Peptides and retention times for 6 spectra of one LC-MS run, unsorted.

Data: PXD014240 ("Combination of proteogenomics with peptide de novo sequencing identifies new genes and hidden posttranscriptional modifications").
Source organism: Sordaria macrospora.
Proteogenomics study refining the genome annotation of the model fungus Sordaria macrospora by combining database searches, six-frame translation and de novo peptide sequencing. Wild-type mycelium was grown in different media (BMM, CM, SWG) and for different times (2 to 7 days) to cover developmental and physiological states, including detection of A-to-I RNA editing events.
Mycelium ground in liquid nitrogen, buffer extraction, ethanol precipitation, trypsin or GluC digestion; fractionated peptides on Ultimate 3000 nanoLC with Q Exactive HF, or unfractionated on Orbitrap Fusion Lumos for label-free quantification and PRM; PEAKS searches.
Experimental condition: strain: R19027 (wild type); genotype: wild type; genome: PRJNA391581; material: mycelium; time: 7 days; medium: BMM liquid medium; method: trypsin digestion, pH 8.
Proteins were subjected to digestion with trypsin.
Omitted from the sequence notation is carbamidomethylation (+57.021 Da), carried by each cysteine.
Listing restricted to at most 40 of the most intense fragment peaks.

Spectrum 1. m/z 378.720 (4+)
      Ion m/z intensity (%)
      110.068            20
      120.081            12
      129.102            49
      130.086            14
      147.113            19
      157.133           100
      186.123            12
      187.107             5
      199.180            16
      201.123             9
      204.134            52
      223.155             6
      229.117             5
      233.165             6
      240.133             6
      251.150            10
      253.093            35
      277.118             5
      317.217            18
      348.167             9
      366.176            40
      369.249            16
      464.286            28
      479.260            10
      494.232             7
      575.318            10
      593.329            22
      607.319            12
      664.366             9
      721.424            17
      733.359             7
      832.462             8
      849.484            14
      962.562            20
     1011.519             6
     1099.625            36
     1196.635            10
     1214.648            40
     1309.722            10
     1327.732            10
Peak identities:
- 157.133: a2
- 204.134: y2
- 129.102: y1-H2O
- 366.176: LDH internal
- 1214.648: y10
- 1099.625: y9
- 253.093: DH internal
- 464.286: y4
- 593.329: y5
- 962.562: y8
- 147.113: y1
- 317.217: y3
- 721.424: y6
- 849.484: y7
- 130.086: y1-NH3
- 120.081: immonium F
- 186.123: y2-H2O
- 251.150: HL internal
- 479.260: LLDH internal
- 1196.635: y10-H2O
- 575.318: y5-H2O
- 1309.722: y11-H2O
- 1327.732: y11
- 664.366: y11 2+
- 201.123: LD-CO internal
- 832.462: y7-NH3
- 494.232: DHLQ internal
- 223.155: HL-CO internal
- 229.117: LD internal
- 277.118: EF internal
- 187.107: y2-NH3
Matches:
  ALLDHLQKEFLGK	near certain
Eluted at 55.5 min

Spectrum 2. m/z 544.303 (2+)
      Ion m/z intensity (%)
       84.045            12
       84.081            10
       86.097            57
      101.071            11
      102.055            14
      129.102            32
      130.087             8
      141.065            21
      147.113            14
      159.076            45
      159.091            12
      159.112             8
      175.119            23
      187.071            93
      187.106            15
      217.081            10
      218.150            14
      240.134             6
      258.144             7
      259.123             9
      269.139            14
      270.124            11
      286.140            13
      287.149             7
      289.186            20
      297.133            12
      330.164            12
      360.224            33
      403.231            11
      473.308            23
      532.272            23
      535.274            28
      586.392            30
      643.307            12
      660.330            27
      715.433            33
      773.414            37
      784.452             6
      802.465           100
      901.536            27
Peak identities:
- 802.465: y8
- 187.071: b2
- 86.097: immonium L/I
- 159.076: a2
- 360.224: y4
- 715.433: y7
- 129.102: y1-H2O
- 586.392: y6
- 901.536: y9
- 473.308: y5
- 289.186: y3
- 187.106: VS internal
- 102.055: immonium E
- 218.150: y2
- 147.113: y1
- 286.140: b3
- 84.045: immonium E-H2O
- 330.164: SEL internal
- 84.081: immonium K-NH3
- 217.081: SE internal
- 159.112: VS-CO internal
- 130.087: y1-NH3
- 258.144: a3
- 784.452: y8-H2O
Matches:
  GEVSELIAAAK	near certain
Eluted at 44.0 min

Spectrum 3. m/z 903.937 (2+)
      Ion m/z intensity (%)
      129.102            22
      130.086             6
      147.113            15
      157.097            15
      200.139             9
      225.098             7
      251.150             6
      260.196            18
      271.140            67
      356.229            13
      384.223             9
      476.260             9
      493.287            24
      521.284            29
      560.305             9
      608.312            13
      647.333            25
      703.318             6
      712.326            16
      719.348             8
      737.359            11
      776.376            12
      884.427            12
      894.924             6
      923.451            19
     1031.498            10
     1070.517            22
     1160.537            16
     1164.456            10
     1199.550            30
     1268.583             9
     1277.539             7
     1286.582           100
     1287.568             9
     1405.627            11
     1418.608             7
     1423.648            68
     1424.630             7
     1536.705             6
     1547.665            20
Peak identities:
- 1286.582: y11
- 1423.648: y12
- 271.140: b3
- 1199.550: y10
- 521.284: b5
- 647.333: y6
- 493.287: a5
- 129.102: a2
- 1070.517: y9
- 1547.665: b14
- 923.451: y8
- 260.196: y2
- 1160.537: b10
- 712.326: y12 2+
- 157.097: b2
- 147.113: y1
- 608.312: b6
- 356.229: a4
- 776.376: y7
- 884.427: b8
- 737.359: b7
- 1405.627: y12-H2O
- 1031.498: b9
- 560.305: y5
- 384.223: b4
- 1287.568: b12-NH3
- 1268.583: y11-H2O
- 719.348: b7-H2O
- 1418.608: b13
- 225.098: HS internal
- 703.318: y12-H2O 2+
- 1536.705: y13
- 130.086: y1-NH3
- 251.150: IH internal
- 894.924: p-H2O 2+
Matches:
  GVNIHSEFFESGNELK	near certain
Eluted at 46.0 min

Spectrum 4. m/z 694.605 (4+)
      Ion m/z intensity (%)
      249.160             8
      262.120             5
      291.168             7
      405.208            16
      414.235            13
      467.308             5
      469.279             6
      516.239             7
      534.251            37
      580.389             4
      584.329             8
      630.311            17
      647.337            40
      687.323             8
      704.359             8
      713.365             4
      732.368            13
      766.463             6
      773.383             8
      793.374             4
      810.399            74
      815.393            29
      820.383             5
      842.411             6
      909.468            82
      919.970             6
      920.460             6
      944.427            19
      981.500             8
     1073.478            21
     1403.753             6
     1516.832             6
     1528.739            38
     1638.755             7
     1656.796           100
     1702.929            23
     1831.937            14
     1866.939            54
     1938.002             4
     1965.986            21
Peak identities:
- 1656.796: b14
- 909.468: y8
- 810.399: y7
- 1866.939: b16
- 647.337: y6
- 1528.739: b13
- 534.251: y5
- 815.393: b8
- 1702.929: y14
- 1965.986: b17
- 1073.478: b10
- 944.427: b9
- 630.311: b6
- 405.208: y4
- 1831.937: y15
- 414.235: b4
- 584.329: WIRQ internal
- 687.323: b7
- 1638.755: b14-H2O
- 291.168: y3
- 516.239: y5-H2O
- 1516.832: y13
- 1403.753: y12
- 820.383: b14-NH3 2+
- 793.374: y7-NH3
- 1938.002: a17
Matches:
  KGEVSEGQEEWIRQPIVYIENGSK	near certain
Eluted at 56.6 min

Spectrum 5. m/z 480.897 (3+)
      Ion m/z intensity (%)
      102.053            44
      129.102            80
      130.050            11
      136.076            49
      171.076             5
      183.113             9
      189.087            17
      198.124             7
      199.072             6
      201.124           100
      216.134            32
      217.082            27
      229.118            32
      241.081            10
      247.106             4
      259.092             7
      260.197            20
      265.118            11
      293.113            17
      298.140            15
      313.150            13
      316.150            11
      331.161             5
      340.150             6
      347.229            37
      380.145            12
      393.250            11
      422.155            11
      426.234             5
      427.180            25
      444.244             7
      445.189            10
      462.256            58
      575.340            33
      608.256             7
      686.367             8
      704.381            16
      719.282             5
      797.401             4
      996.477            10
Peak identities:
- 201.124: a2
- 462.256: y4
- 136.076: immonium Y
- 347.229: y3
- 575.340: y5
- 216.134: SK internal
- 229.118: b2
- 217.082: SE internal
- 427.180: b4-H2O
- 260.197: y2
- 189.087: SE-CO internal
- 293.113: EY internal
- 704.381: y6
- 298.140: b3-H2O
- 313.150: DSK-H2O internal
- 380.145: SEY internal
- 265.118: EY-CO internal
- 422.155: EYE internal
- 316.150: b3
- 241.081: EE-H2O internal
- 445.189: b4
- 686.367: y6-H2O
- 198.124: SK-H2O internal
- 444.244: y4-H2O
- 259.092: EE internal
- 608.256: b5
- 199.072: SE-H2O internal
- 331.161: DSK internal
- 719.282: b6-H2O
Matches:
  DLSEYEELDSKL	near certain
Eluted at 64.7 min

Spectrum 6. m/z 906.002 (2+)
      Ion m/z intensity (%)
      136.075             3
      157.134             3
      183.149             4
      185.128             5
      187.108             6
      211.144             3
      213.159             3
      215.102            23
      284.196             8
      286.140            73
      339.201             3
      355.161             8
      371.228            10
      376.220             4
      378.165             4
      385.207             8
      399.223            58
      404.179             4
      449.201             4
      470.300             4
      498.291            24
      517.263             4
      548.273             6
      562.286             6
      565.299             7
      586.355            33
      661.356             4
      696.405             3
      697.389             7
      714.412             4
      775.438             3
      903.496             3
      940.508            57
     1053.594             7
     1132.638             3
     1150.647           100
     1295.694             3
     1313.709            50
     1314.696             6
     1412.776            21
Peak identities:
- 1150.647: y10
- 286.140: b3
- 399.223: b4
- 940.508: y8
- 1313.709: y11
- 586.355: y5
- 498.291: b5
- 215.102: b2
- 1412.776: y12
- 371.228: a4
- 284.196: VAI internal
- 355.161: PEQ internal
- 1053.594: y9
- 565.299: PLPEQ internal
- 697.389: y6-NH3
- 187.108: a2
- 185.128: AI internal
- 470.300: a5
- 661.356: b6
- 714.412: y6
- 183.149: PL-CO internal
- 376.220: y3
- 157.134: AI-CO internal
- 211.144: PL internal
- 339.201: QPI internal
- 1132.638: y10-H2O
- 213.159: IV internal
- 696.405: y6-H2O
- 1295.694: y11-H2O
- 136.075: immonium Y
Matches:
  DVAIVYPLPEQPIQTK	near certain
Eluted at 74.3 min